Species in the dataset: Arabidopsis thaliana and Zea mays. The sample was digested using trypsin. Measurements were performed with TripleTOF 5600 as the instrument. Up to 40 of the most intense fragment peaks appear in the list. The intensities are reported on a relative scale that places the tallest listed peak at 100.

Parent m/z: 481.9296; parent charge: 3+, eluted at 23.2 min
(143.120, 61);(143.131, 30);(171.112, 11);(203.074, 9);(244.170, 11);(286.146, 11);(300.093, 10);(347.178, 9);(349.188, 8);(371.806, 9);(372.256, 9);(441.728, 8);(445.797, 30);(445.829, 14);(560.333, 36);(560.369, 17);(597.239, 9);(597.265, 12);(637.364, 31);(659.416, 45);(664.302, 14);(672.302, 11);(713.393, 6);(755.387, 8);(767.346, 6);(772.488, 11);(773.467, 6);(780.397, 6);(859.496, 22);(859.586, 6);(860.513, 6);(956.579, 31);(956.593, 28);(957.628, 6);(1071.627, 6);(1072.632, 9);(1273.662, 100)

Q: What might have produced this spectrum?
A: GIDSDPSIVSTKPK
Conf.: 99%

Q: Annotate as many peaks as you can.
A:
1273.662  y12
143.120  a2
659.416  y6
560.333  y5
956.579  y9
859.496  y8
286.146  b3
171.112  b2
244.170  y2
672.302  b7
772.488  y7
372.256  y3
860.513  y8 isotope
1071.627  y10
767.346  b8-H2O

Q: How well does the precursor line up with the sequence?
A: The m/z should be 481.9278 in theory, so the error is +3.7 ppm.

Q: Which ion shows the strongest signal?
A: m/z 1273.662 is assigned as y12, that is, the last 12 residues (DSDPSIVSTKPK), charge 1+.